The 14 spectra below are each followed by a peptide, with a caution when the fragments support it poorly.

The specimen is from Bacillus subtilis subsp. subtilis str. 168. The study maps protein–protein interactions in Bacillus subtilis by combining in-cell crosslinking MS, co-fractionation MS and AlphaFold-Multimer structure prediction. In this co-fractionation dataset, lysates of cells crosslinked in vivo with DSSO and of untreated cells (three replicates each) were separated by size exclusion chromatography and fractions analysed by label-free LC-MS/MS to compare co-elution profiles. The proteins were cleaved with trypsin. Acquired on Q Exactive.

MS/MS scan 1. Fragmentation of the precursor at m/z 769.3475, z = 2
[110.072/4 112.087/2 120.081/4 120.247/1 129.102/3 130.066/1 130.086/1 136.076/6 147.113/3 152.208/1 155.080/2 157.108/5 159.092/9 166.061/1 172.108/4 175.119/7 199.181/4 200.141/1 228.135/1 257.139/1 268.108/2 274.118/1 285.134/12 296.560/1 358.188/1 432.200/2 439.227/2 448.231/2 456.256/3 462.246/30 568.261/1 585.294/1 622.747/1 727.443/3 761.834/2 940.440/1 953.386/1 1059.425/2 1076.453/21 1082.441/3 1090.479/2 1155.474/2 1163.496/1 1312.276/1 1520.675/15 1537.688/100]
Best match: RGLEEMC[+71.0371]ADSWR[+14.0157] (confidence 0.35)
Peak assignments:
462.246: y3 +SWR[+14.0157]
953.386: y7
1082.441: y8 +E
456.256: b4
585.294: b5 +E
1076.453: b9
1163.496: b10 +S
172.108: y1-17
358.188: y2-17
439.227: b4-17
1059.425: b9-17
1537.688: prec
112.087: immonium R-17
159.092: immonium W

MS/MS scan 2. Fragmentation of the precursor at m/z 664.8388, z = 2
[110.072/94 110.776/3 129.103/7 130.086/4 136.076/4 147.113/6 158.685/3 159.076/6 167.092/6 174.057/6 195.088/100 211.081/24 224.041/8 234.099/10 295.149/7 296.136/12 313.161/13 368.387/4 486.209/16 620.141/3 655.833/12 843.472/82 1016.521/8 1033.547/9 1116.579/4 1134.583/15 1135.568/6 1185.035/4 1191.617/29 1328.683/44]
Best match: HGTW(+3.99)PTASAALGR (confidence 0.40)
Peak assignments:
843.472: y9
1033.547: y10 +W(+3.99)
1134.583: y11 +T
1191.617: y12 +G
195.088: b2 +HG
296.136: b3 +T
486.209: b4 +W(+3.99)
1016.521: y10-17
1116.579: y11-18
167.092: a2
655.833: prec-18^2
159.076: internal GT
110.072: immonium H

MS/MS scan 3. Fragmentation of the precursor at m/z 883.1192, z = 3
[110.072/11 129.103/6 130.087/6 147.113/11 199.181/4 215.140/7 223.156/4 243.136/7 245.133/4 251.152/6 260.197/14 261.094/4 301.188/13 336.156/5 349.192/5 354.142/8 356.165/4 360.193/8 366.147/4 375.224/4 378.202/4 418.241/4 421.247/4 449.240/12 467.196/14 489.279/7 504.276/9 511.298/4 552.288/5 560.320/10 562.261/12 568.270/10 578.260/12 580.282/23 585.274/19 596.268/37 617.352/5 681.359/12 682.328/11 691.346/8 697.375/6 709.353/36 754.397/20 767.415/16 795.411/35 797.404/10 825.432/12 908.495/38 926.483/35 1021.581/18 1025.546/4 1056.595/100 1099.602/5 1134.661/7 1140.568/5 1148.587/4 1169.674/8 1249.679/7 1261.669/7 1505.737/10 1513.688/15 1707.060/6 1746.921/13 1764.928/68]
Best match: ARGDANPILLIDE(+14.02)DDVTAGHAASVGR (confidence 0.50); ARGDANPILLIDED(+14.02)DVTAGHAASVGR (confidence 0.30)
Too few site-determining ions to place the modification firmly.
Peak assignments (best match):
418.241: y4
489.279: y5 +A
560.320: y6 +A
697.375: y7 +H
349.192: y7^2
754.397: y8 +G
825.432: y9 +A
926.483: y10 +T
1025.546: y11 +V
1140.568: y12 +D
1513.688: y15 +DE(+14.02)D
585.274: b6
682.328: b7 +P
795.411: b8 +I
908.495: b9 +L
1021.581: b10 +L
511.298: b10^2
1134.661: b11 +I
1249.679: b12 +D
504.276: y11-18^2
767.415: a8
110.072: immonium H

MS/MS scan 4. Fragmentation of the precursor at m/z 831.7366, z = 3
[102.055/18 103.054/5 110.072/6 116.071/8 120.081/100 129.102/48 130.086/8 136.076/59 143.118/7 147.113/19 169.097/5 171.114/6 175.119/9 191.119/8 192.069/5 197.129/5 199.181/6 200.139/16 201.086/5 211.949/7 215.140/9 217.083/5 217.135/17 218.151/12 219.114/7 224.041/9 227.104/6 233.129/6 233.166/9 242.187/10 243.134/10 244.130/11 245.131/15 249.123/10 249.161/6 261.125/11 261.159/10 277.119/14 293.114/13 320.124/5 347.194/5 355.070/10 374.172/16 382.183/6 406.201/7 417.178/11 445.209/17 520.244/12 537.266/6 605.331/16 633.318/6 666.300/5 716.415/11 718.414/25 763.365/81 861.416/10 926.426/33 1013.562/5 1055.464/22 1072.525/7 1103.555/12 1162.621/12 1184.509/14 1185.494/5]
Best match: LKYELAPFEAFEEYPEW(+3.99)EAK (confidence 0.90)
Elemental formula: C119H165N23O36; Calculated mass: 2492.1788 Da; Precursor mass error: +3.7 ppm; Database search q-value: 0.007
Peak assignments:
147.113: y1 +K
218.151: y2 +A
347.194: y3 +E
537.266: y4 +W(+3.99)
666.300: y5 +E
763.365: y6 +P
382.183: y6^2
926.426: y7 +Y
1055.464: y8 +E
1184.509: y9 +E
242.187: b2 +LK
718.414: b6
1162.621: b10
129.102: y1-18
130.086: y1-17
200.139: y2-18
520.244: y4-17
169.097: internal AP
191.119: internal AF-28
201.086: internal EA
215.140: internal EL-28
217.135: internal PF-28
219.114: internal AF
227.104: internal PE
233.129: internal YP-28
243.134: internal EL
245.131: internal PF
249.123: internal FE-28
261.125: internal YP
277.119: internal FE
293.114: internal YE
320.124: internal EW(+3.99)
374.172: internal PFE
406.201: internal YEL
417.178: internal PEW(+3.99)
445.209: internal APFE
102.055: immonium E
120.081: immonium F
136.076: immonium Y

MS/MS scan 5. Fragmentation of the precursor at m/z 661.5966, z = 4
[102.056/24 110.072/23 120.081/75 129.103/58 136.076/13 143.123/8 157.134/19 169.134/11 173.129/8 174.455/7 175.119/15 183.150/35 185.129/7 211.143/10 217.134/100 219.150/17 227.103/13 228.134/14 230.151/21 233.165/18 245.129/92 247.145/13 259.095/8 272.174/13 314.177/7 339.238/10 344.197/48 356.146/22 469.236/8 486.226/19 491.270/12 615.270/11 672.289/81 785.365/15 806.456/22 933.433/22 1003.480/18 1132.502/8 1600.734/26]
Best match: PFVFITKPIPEEIEAFIGEHC[+71.0371]R (confidence 0.90)
Peak assignments:
175.119: y1 +R
486.226: y3 +HC[+71.0371]
615.270: y4 +E
672.289: y5 +G
785.365: y6 +I
1003.480: y8 +AF
1600.734: y13
245.129: b2 +PF
344.197: b3 +V
491.270: b4 +F
217.134: a2
183.150: internal PI-28
211.143: internal PI
219.150: internal FV-28
227.103: internal PE
230.151: internal TK
247.145: internal FV
259.095: internal EE
339.238: internal KPI
356.146: internal PEE
102.056: immonium E
110.072: immonium H
120.081: immonium F

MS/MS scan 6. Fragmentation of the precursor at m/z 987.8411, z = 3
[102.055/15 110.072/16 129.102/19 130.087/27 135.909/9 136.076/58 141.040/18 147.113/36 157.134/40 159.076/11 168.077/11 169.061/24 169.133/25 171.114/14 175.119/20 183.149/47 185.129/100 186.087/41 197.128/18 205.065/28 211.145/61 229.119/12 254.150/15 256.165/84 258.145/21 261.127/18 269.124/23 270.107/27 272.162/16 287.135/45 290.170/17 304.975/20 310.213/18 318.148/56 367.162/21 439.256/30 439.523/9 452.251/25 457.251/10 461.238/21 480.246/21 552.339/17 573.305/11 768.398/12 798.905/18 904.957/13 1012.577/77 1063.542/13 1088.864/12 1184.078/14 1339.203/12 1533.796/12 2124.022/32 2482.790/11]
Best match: QGTPLVEIVSEPDIRTPEEAYAYLE(+14.02)K (confidence 0.35)
Peak assignments:
147.113: y1 +K
290.170: y2 +E(+14.02)
798.905: y13^2
904.957: y15^2 +PD
2124.022: y18 +VSE
186.087: b2 +QG
287.135: b3 +T
129.102: y1-18
130.087: y1-17
272.162: y2-18
168.077: b2-18
169.061: b2-17
269.124: b3-18
270.107: b3-17
367.162: b4-17
480.246: b5-17
310.213: internal PLV
439.256: internal PLVE
552.339: internal PLVEI
102.055: immonium E
136.076: immonium Y

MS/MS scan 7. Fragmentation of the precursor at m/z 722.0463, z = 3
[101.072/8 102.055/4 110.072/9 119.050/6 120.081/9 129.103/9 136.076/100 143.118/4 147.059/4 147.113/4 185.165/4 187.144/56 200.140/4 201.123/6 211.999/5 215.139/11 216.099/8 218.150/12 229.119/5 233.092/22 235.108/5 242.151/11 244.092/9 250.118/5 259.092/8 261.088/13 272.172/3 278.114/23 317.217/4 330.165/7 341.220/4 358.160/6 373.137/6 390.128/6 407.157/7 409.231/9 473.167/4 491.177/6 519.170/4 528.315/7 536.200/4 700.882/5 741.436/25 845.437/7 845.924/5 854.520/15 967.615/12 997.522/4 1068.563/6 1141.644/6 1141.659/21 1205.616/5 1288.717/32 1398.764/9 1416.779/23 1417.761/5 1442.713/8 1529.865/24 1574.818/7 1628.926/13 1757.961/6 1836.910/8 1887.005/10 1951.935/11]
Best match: unidentified

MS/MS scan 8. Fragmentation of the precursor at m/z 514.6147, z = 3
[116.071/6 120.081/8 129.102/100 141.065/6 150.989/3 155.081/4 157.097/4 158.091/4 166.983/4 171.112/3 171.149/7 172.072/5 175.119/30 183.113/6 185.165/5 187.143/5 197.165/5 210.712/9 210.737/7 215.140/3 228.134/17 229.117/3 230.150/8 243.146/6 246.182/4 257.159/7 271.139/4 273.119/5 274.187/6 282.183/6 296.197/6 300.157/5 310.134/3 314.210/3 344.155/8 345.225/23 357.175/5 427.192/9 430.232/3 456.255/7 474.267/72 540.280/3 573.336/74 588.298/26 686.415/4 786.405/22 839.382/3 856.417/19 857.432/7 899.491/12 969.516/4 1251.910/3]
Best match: TKGE(+14.02)PGTGNIVEAVR (confidence 0.85)
Elemental formula: C65H112N20O23; Calculated mass: 1540.8209 Da; Precursor mass error: +0.9 ppm; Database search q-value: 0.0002
Peak assignments:
175.119: y1 +R
274.187: y2 +V
345.225: y3 +A
474.267: y4 +E
573.336: y5 +V
686.415: y6 +I
230.150: b2 +TK
430.232: b4 +GE(+14.02)
856.417: b9
158.091: y1-17
257.159: y2-17
456.255: y4-18
155.081: internal PG
171.112: internal AV
172.072: internal GN
228.134: internal NI
229.117: internal VE
273.119: internal TGN
300.157: internal VEA
427.192: internal PGTGN
540.280: internal PGTGNI

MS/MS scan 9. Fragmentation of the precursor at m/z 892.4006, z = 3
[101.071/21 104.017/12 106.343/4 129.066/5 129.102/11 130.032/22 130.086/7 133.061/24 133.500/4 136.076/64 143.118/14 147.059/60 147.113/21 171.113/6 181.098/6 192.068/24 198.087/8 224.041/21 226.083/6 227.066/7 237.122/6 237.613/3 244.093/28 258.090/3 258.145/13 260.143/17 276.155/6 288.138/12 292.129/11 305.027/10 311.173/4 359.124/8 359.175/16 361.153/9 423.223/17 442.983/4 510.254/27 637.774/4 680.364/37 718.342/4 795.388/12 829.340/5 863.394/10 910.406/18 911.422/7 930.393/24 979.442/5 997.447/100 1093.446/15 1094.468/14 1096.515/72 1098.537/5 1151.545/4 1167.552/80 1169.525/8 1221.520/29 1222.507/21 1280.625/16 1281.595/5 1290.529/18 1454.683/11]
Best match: DQDGNRE[+14.0157]TYQC[+71.0371]LAVSDDGLSFEK (confidence 0.20); DQDGNR[+14.0157]ETYQC[+71.0371]LAVSDDGLSFEK (confidence 0.15)
Too few site-determining ions to place the modification firmly.
Peak assignments (best match):
147.113: y1 +K
276.155: y2 +E
423.223: y3 +F
510.254: y4 +S
680.364: y6 +GL
795.388: y7 +D
910.406: y8 +D
997.447: y9 +S
1096.515: y10 +V
1167.552: y11 +A
1280.625: y12 +L
1454.683: y13 +C[+71.0371]
244.093: b2 +DQ
359.124: b3 +D
829.340: b7
930.393: b8 +T
1093.446: b9 +Y
1221.520: b10 +Q
129.102: y1-18
130.086: y1-17
258.145: y2-18
979.442: y9-18
226.083: b2-18
227.066: b2-17
143.118: internal AV-28
171.113: internal AV
260.143: internal C[+71.0371]L-28
288.138: internal C[+71.0371]L
292.129: internal YQ
359.175: internal C[+71.0371]LA
101.071: immonium Q
136.076: immonium Y

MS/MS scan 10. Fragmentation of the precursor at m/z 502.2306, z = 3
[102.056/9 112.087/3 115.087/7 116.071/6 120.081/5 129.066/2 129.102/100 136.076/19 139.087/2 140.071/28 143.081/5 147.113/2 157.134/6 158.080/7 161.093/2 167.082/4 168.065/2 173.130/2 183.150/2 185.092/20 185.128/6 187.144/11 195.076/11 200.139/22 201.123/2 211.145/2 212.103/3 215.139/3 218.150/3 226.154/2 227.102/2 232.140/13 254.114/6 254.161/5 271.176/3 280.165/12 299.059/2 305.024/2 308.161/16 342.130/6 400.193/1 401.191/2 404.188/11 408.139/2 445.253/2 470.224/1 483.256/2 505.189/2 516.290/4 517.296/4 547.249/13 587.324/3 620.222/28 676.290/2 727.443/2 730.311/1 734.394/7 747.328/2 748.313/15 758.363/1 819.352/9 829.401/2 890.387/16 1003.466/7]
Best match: DQRFPNAEE(+14.02)GDGR (confidence 0.40)
Peak assignments:
232.140: y2 +GR
404.188: y4 +GD
547.249: y5 +E(+14.02)
676.290: y6 +E
747.328: y7 +A
400.193: b3 +DQR
758.363: b6 +FPN
829.401: b7 +A
730.311: y7-17
102.056: immonium E
112.087: immonium R-17
120.081: immonium F

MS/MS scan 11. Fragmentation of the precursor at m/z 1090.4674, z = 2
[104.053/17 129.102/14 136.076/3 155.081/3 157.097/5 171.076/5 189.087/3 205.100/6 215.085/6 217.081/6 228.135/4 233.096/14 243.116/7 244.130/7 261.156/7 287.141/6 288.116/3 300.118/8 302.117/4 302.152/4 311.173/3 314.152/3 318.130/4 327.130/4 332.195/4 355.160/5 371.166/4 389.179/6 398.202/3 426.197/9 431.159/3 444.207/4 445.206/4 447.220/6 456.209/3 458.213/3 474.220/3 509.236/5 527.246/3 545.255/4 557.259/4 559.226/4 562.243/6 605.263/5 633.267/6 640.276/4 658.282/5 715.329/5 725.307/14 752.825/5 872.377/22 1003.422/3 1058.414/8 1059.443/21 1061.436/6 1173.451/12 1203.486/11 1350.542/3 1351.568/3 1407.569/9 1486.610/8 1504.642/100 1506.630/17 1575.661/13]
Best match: GVMTSEAPGFE(+14.02)GMFYDDANK (confidence 0.85)
Elemental formula: C95H138N22O33S2; Calculated mass: 2178.9238 Da; Precursor mass error: -1.6 ppm; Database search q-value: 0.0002
Peak assignments:
261.156: y2 +NK
332.195: y3 +A
447.220: y4 +D
562.243: y5 +D
725.307: y6 +Y
872.377: y7 +F
1003.422: y8 +M
1203.486: y10 +E(+14.02)G
1350.542: y11 +F
1407.569: y12 +G
1504.642: y13 +P
752.825: y13^2
1575.661: y14 +A
157.097: b2 +GV
389.179: b4 +MT
605.263: b6 +SE
244.130: y2-17
1486.610: y13-18
458.213: b5-18
658.282: b7-18
129.102: a2
155.081: internal PG
171.076: internal TS-18
189.087: internal TS
205.100: internal MT-28
215.085: internal MT-18
217.081: internal SE
233.096: internal MT
300.118: internal TSE-18
302.152: internal PGF
318.130: internal TSE
355.160: internal EAPG
445.206: internal PGFE(+14.02)
633.267: internal PGFE(+14.02)GM
104.053: immonium M
136.076: immonium Y

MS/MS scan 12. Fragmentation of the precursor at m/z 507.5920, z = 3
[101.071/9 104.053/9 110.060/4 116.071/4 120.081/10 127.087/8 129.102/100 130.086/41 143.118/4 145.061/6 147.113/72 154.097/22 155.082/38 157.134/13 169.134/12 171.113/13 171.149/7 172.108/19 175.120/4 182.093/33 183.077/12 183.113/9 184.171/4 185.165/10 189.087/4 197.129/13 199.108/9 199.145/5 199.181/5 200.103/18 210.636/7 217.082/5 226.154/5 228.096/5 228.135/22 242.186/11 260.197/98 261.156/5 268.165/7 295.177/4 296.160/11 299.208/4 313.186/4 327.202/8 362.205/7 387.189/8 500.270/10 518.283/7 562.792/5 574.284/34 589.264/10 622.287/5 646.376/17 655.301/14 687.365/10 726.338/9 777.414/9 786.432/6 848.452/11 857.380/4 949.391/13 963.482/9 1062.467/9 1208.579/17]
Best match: QAIGSTDAMKE(+14.02)DLK (confidence 0.60); QAIGSTDAMKED(+14.02)LK (confidence 0.30)
Too few site-determining ions to place the modification firmly.
Peak assignments (best match):
147.113: y1 +K
260.197: y2 +L
518.283: y4 +E(+14.02)D
646.376: y5 +K
777.414: y6 +M
848.452: y7 +A
963.482: y8 +D
1208.579: y11 +GST
200.103: b2 +QA
313.186: b3 +I
129.102: y1-18
130.086: y1-17
242.186: y2-18
500.270: y4-18
182.093: b2-18
183.077: b2-17
295.177: b3-18
296.160: b3-17
655.301: b7-18
726.338: b8-18
857.380: b9-18
622.287: b12-18^2
101.071: a1
172.108: a2
143.118: internal IG-28
145.061: internal GS
171.113: internal IG
189.087: internal ST
217.082: internal TD
387.189: internal KE(+14.02)D
104.053: immonium M

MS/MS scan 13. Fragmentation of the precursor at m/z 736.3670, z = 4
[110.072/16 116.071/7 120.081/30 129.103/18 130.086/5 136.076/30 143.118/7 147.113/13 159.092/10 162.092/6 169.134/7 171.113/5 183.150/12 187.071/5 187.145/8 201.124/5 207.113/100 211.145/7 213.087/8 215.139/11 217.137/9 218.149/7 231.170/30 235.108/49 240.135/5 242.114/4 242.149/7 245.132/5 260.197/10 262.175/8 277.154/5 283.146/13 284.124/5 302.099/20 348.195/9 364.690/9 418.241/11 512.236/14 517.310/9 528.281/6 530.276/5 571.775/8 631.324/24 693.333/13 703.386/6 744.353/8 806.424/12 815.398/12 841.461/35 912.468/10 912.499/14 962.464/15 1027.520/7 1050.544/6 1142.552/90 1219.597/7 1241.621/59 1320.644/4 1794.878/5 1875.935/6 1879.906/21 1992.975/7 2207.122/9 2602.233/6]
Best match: SFLTSAETLIHGDLHTGSIFASEHE(+14.02)TK (confidence 0.30)
Peak assignments:
147.113: y1 +K
528.281: y4 +HE(+14.02)T
744.353: y6 +SE
815.398: y7 +A
962.464: y8 +F
1219.597: y11 +GSI
1320.644: y12 +T
1879.906: y17
1992.975: y18 +I
2207.122: y20 +TL
235.108: b2 +SF
348.195: b3 +L
129.103: y1-18
130.086: y1-17
116.071: y2-17^2
207.113: a2
110.072: immonium H
120.081: immonium F

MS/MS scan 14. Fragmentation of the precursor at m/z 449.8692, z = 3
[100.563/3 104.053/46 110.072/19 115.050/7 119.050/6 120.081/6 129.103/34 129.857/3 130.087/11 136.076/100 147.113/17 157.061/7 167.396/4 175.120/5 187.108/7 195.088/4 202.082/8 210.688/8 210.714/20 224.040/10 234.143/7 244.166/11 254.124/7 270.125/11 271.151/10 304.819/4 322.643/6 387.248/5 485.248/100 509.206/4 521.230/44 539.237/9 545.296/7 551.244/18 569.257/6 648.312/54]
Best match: NRVDYMDVSPK with an aluminium ion in place of three protons (+23.958 Da); the site is not settled (confidence 0.90)
Peak assignments:
147.113: y1 +K
244.166: y2 +P
569.257: y5 +D(+23.96)VS
271.151: b2 +NR
485.248: b4 +VD
648.312: b5 +Y
509.206: b8^2 +MD(+23.96)V
129.103: y1-18
130.087: y1-17
551.244: y5-18
254.124: b2-17
187.108: internal VS
104.053: immonium M
136.076: immonium Y